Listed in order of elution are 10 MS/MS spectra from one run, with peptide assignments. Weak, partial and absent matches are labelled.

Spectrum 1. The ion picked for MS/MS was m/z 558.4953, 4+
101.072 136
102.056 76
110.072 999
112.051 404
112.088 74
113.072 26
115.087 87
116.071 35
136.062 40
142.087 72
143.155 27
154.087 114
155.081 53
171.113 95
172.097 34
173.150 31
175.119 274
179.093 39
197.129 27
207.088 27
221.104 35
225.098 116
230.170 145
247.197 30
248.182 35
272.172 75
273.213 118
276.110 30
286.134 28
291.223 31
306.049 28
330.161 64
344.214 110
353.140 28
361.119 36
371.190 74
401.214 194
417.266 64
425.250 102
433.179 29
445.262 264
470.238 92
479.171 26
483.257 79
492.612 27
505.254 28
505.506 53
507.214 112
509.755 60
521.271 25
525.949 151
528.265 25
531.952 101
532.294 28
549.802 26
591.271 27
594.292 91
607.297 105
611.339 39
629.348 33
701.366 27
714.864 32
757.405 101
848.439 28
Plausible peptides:
1) [+229.1629]-NTPSQHSHS[+79.9663]IQHS[+79.9663]PER [60%]
2) [+229.1629]-NTPSQHS[+79.9663]HSIQHS[+79.9663]PER [40%]
Too few site-determining ions to place the modification firmly.
Annotation, taking the likeliest candidate:
101.072 136 imm Q
102.056 76 imm E
110.072 999 imm H
112.051 404 ?
112.088 74 imm R-NH3
113.072 26 ?
115.087 87 ?
116.071 35 ?
136.062 40 ?
142.087 72 ?
143.155 27 ?
154.087 114 ?
155.081 53 ?
171.113 95 ?
172.097 34 ?
173.150 31 ?
175.119 274 y1
179.093 39 ?
197.129 27 ?
207.088 27 int. HS-H2O
221.104 35 ?
225.098 116 int. HS
230.170 145 cleaved tag
247.197 30 ?
248.182 35 ?
272.172 75 ?
273.213 118 ?
276.110 30 ?
286.134 28 ?
291.223 31 ?
306.049 28 ?
330.161 64 ?
344.214 110 b1
353.140 28 y5²⁺
361.119 36 ?
371.190 74 ?
401.214 194 y3
417.266 64 a2
425.250 102 ?
433.179 29 ?
445.262 264 b2
470.238 92 y4-H3PO4
479.171 26 ?
483.257 79 ?
492.612 27 ?
505.254 28 ?
505.506 53 ?
507.214 112 ?
509.755 60 ?
521.271 25 ?
525.949 151 ?
528.265 25 ?
531.952 101 ?
532.294 28 ?
549.802 26 ?
591.271 27 ?
594.292 91 b9-H3PO4²⁺
607.297 105 y5-H3PO4
611.339 39 b4-H2O
629.348 33 b4
701.366 27 ?
714.864 32 b11-H3PO4²⁺
757.405 101 b5
848.439 28 y7-H3PO4

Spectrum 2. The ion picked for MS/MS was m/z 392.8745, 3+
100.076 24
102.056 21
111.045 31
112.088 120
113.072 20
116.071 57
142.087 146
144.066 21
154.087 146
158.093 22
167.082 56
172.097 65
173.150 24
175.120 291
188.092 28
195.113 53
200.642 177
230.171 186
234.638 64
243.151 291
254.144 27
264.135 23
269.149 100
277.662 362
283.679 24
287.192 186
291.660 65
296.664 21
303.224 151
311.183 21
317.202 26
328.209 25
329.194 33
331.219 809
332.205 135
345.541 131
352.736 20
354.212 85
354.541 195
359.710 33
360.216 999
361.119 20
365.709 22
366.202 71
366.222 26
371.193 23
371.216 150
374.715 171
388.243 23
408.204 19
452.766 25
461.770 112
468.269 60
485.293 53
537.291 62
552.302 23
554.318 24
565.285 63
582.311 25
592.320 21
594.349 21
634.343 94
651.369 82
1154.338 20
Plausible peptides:
1) [+229.1629]-TPPS[+79.9663]PGRR [98%]
Theoretical neutral mass: 1175.6015 Da
Bonds covered: 4 of 7
Annotation:
100.076 24 ?
102.056 21 ?
111.045 31 ?
112.088 120 imm R-NH3
113.072 20 ?
116.071 57 ?
142.087 146 ?
144.066 21 ?
154.087 146 ?
158.093 22 y1-NH3
167.082 56 ?
172.097 65 ?
173.150 24 ?
175.120 291 y1
188.092 28 ?
195.113 53 int. PP
200.642 177 ?
230.171 186 cleaved tag
234.638 64 y4-NH3²⁺
243.151 291 y4²⁺
254.144 27 ?
264.135 23 ?
269.149 100 ?
277.662 362 y5-H3PO4²⁺
283.679 24 ?
287.192 186 ?
291.660 65 ?
296.664 21 ?
303.224 151 a1
311.183 21 int. PGR
317.202 26 ?
328.209 25 ?
329.194 33 ?
331.219 809 b1
332.205 135 ?
345.541 131 ?
352.736 20 ?
354.212 85 ?
354.541 195 ?
359.710 33 ?
360.216 999 p-H3PO4³⁺
361.119 20 ?
365.709 22 ?
366.202 71 ?
366.222 26 ?
371.193 23 ?
371.216 150 y3-NH3
374.715 171 y7-H3PO4²⁺
388.243 23 y3
408.204 19 ?
452.766 25 b7-H3PO4²⁺
461.770 112 ?
468.269 60 y4-NH3
485.293 53 y4
537.291 62 ?
552.302 23 ?
554.318 24 y5-H3PO4
565.285 63 ?
582.311 25 ?
592.320 21 ?
594.349 21 b4-H3PO4
634.343 94 ?
651.369 82 y6-H3PO4
1154.338 20 ?

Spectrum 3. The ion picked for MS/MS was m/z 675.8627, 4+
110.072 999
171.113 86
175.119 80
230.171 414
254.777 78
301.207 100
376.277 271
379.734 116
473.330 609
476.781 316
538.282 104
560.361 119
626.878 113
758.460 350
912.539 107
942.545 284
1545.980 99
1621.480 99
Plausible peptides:
1) [+229.1629]-YLQTRIDMIFT[+79.9663]PGPPSTPK[+229.1629] [40%]
2) [+229.1629]-Y[+79.9663]LQTRIDMIFTPGPPSTPK[+229.1629] [10%]
3) [+229.1629]-YLQT[+79.9663]RIDMIFTPGPPSTPK[+229.1629] [5%]
Too few site-determining ions to place the modification firmly.
Annotation, taking the likeliest candidate:
110.072 999 ?
171.113 86 ?
175.119 80 ?
230.171 414 cleaved tag
254.777 78 ?
301.207 100 ?
376.277 271 y1
379.734 116 y5²⁺
473.330 609 y2
476.781 316 ?
538.282 104 ?
560.361 119 ?
626.878 113 ?
758.460 350 y5
912.539 107 y7
942.545 284 ?
1545.980 99 ?
1621.480 99 ?

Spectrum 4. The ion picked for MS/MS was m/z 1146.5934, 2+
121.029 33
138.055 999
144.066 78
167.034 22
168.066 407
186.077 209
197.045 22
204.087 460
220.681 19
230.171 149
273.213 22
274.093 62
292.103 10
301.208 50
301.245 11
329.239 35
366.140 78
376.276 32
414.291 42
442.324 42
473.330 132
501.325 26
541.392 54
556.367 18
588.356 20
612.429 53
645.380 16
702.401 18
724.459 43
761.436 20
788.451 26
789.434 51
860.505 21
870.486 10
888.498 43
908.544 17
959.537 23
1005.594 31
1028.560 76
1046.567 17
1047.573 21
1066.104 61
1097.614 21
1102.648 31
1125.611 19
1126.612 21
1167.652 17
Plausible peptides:
1) [+229.1629]-ALSSGGSVASPPPS[+79.9663]PAM[+15.9949]PK[+229.1629] [80%]
2) [+229.1629]-ALSSGGSVAS[+79.9663]PPPSPAM[+15.9949]PK[+229.1629] [20%]
Too few site-determining ions to place the modification firmly.
Annotation, taking the likeliest candidate:
121.029 33 ?
138.055 999 ?
144.066 78 ?
167.034 22 ?
168.066 407 ?
186.077 209 ?
197.045 22 ?
204.087 460 ?
220.681 19 ?
230.171 149 cleaved tag
273.213 22 a1
274.093 62 ?
292.103 10 ?
301.208 50 b1
301.245 11 ?
329.239 35 ?
366.140 78 ?
376.276 32 y1
414.291 42 b2
442.324 42 ?
473.330 132 y2
501.325 26 b3
541.392 54 ?
556.367 18 y3-CH4SO
588.356 20 b4
612.429 53 ?
645.380 16 b5
702.401 18 b6
724.459 43 y5-CH4SO
761.436 20 a7
788.451 26 y5
789.434 51 b7
860.505 21 a8
870.486 10 b8-H2O
888.498 43 b8
908.544 17 ?
959.537 23 b9
1005.594 31 ?
1028.560 76 b10-H2O
1046.567 17 b10
1047.573 21 b10+i
1066.104 61 ?
1097.614 21 p-H3PO4²⁺
1102.648 31 ?
1125.611 19 b11-H2O
1126.612 21 b11-H2O+i
1167.652 17 ?

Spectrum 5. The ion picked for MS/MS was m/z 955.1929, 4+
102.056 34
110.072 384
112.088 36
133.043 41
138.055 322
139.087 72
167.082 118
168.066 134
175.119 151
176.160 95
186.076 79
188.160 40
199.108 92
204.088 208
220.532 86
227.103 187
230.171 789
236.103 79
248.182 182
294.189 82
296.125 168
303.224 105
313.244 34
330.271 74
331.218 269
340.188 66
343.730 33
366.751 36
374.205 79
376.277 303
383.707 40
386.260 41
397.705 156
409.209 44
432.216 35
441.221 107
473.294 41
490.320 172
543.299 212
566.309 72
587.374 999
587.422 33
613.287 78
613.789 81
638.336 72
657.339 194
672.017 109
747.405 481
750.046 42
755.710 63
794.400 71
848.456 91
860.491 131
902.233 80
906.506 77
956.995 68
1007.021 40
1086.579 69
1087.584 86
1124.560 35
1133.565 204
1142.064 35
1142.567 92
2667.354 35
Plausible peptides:
1) [+229.1629]-TPDGGHSSQEIK[+229.1629]SETSS[+79.9663]NPSS[+79.9663]PEIC[+57.0215]PNK[+229.1629] [35%]
2) [+229.1629]-TPDGGHSSQEIK[+229.1629]SETS[+79.9663]SNPSS[+79.9663]PEIC[+57.0215]PNK[+229.1629] [35%]
3) [+229.1629]-TPDGGHSSQEIK[+229.1629]SETSSNPS[+79.9663]S[+79.9663]PEIC[+57.0215]PNK[+229.1629] [10%]
4) [+229.1629]-TPDGGHSSQEIK[+229.1629]SETSS[+79.9663]NPS[+79.9663]SPEIC[+57.0215]PNK[+229.1629] [5%]
Too few site-determining ions to place the modification firmly.
Annotation, taking the likeliest candidate:
102.056 34 imm E
110.072 384 imm H
112.088 36 ?
133.043 41 imm C(cam)
138.055 322 ?
139.087 72 ?
167.082 118 ?
168.066 134 ?
175.119 151 ?
176.160 95 ?
186.076 79 ?
188.160 40 ?
199.108 92 int. PE-CO
204.088 208 ?
220.532 86 ?
227.103 187 int. PE
230.171 789 cleaved tag
236.103 79 ?
248.182 182 ?
294.189 82 y3²⁺
296.125 168 ?
303.224 105 a1
313.244 34 ?
330.271 74 ?
331.218 269 b1
340.188 66 int. PEI
343.730 33 ?
366.751 36 ?
374.205 79 y4²⁺
376.277 303 y1
383.707 40 ?
386.260 41 ?
397.705 156 b6²⁺
409.209 44 ?
432.216 35 b7-H2O²⁺
441.221 107 b7²⁺
473.294 41 y2-NH3
490.320 172 y2
543.299 212 b3
566.309 72 ?
587.374 999 y3
587.422 33 ?
613.287 78 b10²⁺
613.789 81 b10²⁺+i
638.336 72 ?
657.339 194 b5
672.017 109 ?
747.405 481 y4
750.046 42 ?
755.710 63 ?
794.400 71 b6
848.456 91 b12²⁺
860.491 131 y5
902.233 80 ?
906.506 77 ?
956.995 68 ?
1007.021 40 b15²⁺
1086.579 69 y7
1087.584 86 y7+i
1124.560 35 ?
1133.565 204 ?
1142.064 35 b18-H3PO4²⁺
1142.567 92 b18-H3PO4²⁺+i
2667.354 35 ?

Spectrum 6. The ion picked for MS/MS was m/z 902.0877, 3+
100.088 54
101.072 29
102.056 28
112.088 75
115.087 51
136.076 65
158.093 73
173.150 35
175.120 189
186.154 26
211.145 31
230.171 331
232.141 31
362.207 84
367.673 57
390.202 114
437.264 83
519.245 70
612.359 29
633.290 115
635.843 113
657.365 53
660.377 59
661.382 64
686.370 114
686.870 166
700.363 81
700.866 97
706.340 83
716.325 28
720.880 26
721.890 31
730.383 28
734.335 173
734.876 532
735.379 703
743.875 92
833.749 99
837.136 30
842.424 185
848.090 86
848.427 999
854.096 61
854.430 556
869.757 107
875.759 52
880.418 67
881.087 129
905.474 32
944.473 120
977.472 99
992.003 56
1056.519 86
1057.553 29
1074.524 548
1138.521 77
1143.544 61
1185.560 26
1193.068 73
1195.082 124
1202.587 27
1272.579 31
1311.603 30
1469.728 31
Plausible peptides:
1) [+229.1629]-C[+57.0215]ENTPLIGRES[+79.9663]PPPSYTSSM[+15.9949]R [85%]
Theoretical neutral mass: 2703.2237 Da
Bonds covered: 10 of 20
Annotation:
100.088 54 ?
101.072 29 ?
102.056 28 imm E
112.088 75 imm R-NH3
115.087 51 ?
136.076 65 imm Y
158.093 73 y1-NH3
173.150 35 ?
175.120 189 y1
186.154 26 ?
211.145 31 ?
230.171 331 cleaved tag
232.141 31 ?
362.207 84 a1
367.673 57 ?
390.202 114 b1
437.264 83 ?
519.245 70 b2
612.359 29 ?
633.290 115 b3
635.843 113 b9²⁺
657.365 53 ?
660.377 59 ?
661.382 64 ?
686.370 114 ?
686.870 166 ?
700.363 81 b10²⁺
700.866 97 b10²⁺+i
706.340 83 a4
716.325 28 b4-H2O
720.880 26 ?
721.890 31 ?
730.383 28 ?
734.335 173 b4
734.876 532 b11-H3PO4²⁺
735.379 703 b11-H3PO4²⁺+i
743.875 92 ?
833.749 99 ?
837.136 30 ?
842.424 185 ?
848.090 86 ?
848.427 999 ?
854.096 61 ?
854.430 556 ?
869.757 107 ?
875.759 52 ?
880.418 67 y8-CH4SO
881.087 129 ?
905.474 32 ?
944.473 120 b6
977.472 99 y9-CH4SO
992.003 56 ?
1056.519 86 ?
1057.553 29 b7
1074.524 548 y10-CH4SO
1138.521 77 y10
1143.544 61 ?
1185.560 26 ?
1193.068 73 ?
1195.082 124 ?
1202.587 27 ?
1272.579 31 ?
1311.603 30 ?
1469.728 31 ?

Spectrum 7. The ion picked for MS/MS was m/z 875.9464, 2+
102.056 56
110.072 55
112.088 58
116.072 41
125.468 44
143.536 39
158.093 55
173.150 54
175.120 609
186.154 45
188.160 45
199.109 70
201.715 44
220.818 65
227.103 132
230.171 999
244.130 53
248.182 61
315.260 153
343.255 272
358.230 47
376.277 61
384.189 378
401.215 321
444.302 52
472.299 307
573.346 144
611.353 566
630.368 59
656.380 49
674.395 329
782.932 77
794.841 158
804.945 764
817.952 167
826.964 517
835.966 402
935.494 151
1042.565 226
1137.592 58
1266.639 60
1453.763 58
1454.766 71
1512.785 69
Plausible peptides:
1) [+229.1629]-LETTPTTS[+79.9663]PLPER [80%]
2) [+229.1629]-LETTPT[+79.9663]TSPLPER [10%]
3) [+229.1629]-LETTPTT[+79.9663]SPLPER [5%]
Too few site-determining ions to place the modification firmly.
Annotation, taking the likeliest candidate:
102.056 56 imm E
110.072 55 ?
112.088 58 imm R-NH3
116.072 41 ?
125.468 44 ?
143.536 39 ?
158.093 55 y1-NH3
173.150 54 ?
175.120 609 y1
186.154 45 ?
188.160 45 ?
199.109 70 int. TP
201.715 44 ?
220.818 65 ?
227.103 132 int. PE
230.171 999 cleaved tag
244.130 53 ?
248.182 61 ?
315.260 153 a1
343.255 272 b1
358.230 47 ?
376.277 61 ?
384.189 378 y3-NH3
401.215 321 y3
444.302 52 a2
472.299 307 b2
573.346 144 b3
611.353 566 y5
630.368 59 ?
656.380 49 b4-H2O
674.395 329 b4
782.932 77 ?
794.841 158 ?
804.945 764 ?
817.952 167 ?
826.964 517 p-H3PO4²⁺
835.966 402 ?
935.494 151 ?
1042.565 226 b8-H3PO4
1137.592 58 ?
1266.639 60 ?
1453.763 58 ?
1454.766 71 ?
1512.785 69 ?

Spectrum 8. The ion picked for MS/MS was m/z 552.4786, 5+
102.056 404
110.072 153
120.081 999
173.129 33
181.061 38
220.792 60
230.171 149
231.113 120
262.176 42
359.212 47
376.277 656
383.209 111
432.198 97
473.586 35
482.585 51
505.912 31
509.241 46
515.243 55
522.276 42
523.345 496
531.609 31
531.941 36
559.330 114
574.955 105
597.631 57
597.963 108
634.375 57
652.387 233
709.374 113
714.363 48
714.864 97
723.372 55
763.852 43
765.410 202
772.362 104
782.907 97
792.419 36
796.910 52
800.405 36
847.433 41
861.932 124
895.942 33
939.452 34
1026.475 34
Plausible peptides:
1) [+229.1629]-ELSHS[+79.9663]PPRENSFESSLEFK[+229.1629] [90%]
Theoretical neutral mass: 2757.3417 Da
Bonds covered: 7 of 18
Annotation:
102.056 404 imm E
110.072 153 imm H
120.081 999 imm F
173.129 33 ?
181.061 38 ?
220.792 60 ?
230.171 149 cleaved tag
231.113 120 ?
262.176 42 y2²⁺
359.212 47 b1
376.277 656 y1
383.209 111 b5-H3PO4²⁺
432.198 97 b5²⁺
473.586 35 ?
482.585 51 ?
505.912 31 ?
509.241 46 ?
515.243 55 b11³⁺
522.276 42 ?
523.345 496 y2
531.609 31 ?
531.941 36 ?
559.330 114 b3
574.955 105 ?
597.631 57 ?
597.963 108 ?
634.375 57 y3-H2O
652.387 233 y3
709.374 113 ?
714.363 48 ?
714.864 97 ?
723.372 55 b11-H3PO4²⁺
763.852 43 b11-NH3²⁺
765.410 202 b5-H3PO4
772.362 104 b11²⁺
782.907 97 ?
792.419 36 ?
796.910 52 b12-H3PO4²⁺
800.405 36 ?
847.433 41 ?
861.932 124 ?
895.942 33 ?
939.452 34 ?
1026.475 34 ?

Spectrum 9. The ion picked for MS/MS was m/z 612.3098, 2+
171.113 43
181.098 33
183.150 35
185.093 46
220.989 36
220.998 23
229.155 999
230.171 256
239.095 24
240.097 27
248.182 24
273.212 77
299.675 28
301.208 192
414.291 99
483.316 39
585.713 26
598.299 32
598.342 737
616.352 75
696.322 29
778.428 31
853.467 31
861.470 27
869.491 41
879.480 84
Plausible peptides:
1) [+229.1629]-ALSDPTT[+79.9663]PL [65%]
2) [+229.1629]-ALS[+79.9663]DPTTPL [25%]
3) [+229.1629]-ALSDPT[+79.9663]TPL [10%]
Too few site-determining ions to place the modification firmly.
Annotation, taking the likeliest candidate:
171.113 43 ?
181.098 33 ?
183.150 35 ?
185.093 46 ?
220.989 36 ?
220.998 23 ?
229.155 999 y2
230.171 256 cleaved tag
239.095 24 ?
240.097 27 ?
248.182 24 ?
273.212 77 a1
299.675 28 ?
301.208 192 b1
414.291 99 b2
483.316 39 b3-H2O
585.713 26 ?
598.299 32 ?
598.342 737 b4-H2O
616.352 75 b4
696.322 29 ?
778.428 31 ?
853.467 31 ?
861.470 27 ?
869.491 41 ?
879.480 84 ?

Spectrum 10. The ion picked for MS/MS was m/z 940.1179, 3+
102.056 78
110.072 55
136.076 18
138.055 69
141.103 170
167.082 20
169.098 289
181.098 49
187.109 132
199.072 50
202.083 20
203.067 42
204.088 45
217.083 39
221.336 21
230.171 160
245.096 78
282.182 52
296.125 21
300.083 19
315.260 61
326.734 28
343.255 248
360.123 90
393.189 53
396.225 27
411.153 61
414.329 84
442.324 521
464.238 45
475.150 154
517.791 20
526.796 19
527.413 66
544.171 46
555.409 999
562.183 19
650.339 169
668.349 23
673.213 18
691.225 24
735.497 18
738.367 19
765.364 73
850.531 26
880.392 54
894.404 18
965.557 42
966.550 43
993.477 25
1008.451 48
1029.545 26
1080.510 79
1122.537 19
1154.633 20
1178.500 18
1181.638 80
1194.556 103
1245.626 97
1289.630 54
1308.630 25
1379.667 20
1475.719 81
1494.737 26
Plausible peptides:
1) [+229.1629]-LVLPM[+15.9949]DDSEPALNSLDDTRHS[+79.9663]PA [90%]
2) [+229.1629]-LVLPM[+15.9949]DDSEPALNSLDDT[+79.9663]RHSPA [5%]
Too few site-determining ions to place the modification firmly.
Theoretical neutral mass: 2817.3095 Da
Bonds covered: 6 of 22
Annotation, taking the likeliest candidate:
102.056 78 imm E
110.072 55 imm H
136.076 18 ?
138.055 69 ?
141.103 170 ?
167.082 20 ?
169.098 289 y2-H2O
181.098 49 ?
187.109 132 y2
199.072 50 int. SE-H2O
202.083 20 int. NS
203.067 42 int. DS
204.088 45 ?
217.083 39 int. SE
221.336 21 ?
230.171 160 cleaved tag
245.096 78 int. PM[+15.9949]
282.182 52 int. PAL
296.125 21 ?
300.083 19 ?
315.260 61 a1
326.734 28 ?
343.255 248 b1
360.123 90 int. PM[+15.9949]D
393.189 53 y4-H3PO4
396.225 27 int. PALN
411.153 61 ?
414.329 84 a2
442.324 521 b2
464.238 45 ?
475.150 154 int. PM[+15.9949]DD
517.791 20 ?
526.796 19 ?
527.413 66 a3
544.171 46 ?
555.409 999 b3
562.183 19 int. PM[+15.9949]DDS
650.339 169 y6-H3PO4
668.349 23 ?
673.213 18 ?
691.225 24 int. PM[+15.9949]DDSE
735.497 18 b5-CH4SO
738.367 19 y14-H3PO4²⁺
765.364 73 y7-H3PO4
850.531 26 b6-CH4SO
880.392 54 y8-H3PO4
894.404 18 ?
965.557 42 b7-CH4SO
966.550 43 ?
993.477 25 y9-H3PO4
1008.451 48 ?
1029.545 26 b7
1080.510 79 y10-H3PO4
1122.537 19 ?
1154.633 20 ?
1178.500 18 ?
1181.638 80 ?
1194.556 103 y11-H3PO4
1245.626 97 b9
1289.630 54 ?
1308.630 25 ?
1379.667 20 ?
1475.719 81 y14-H3PO4
1494.737 26 ?

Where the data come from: This sample is of Mus musculus origin. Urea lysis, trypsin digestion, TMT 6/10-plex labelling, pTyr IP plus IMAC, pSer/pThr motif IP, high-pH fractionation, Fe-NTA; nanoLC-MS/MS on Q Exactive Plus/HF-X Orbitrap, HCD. Experimental condition: method: TMT labelled, phosphopeptide enrichment, LC-MS/MS. Digestion of the proteins employed trypsin. Acquired with HCD fragmentation.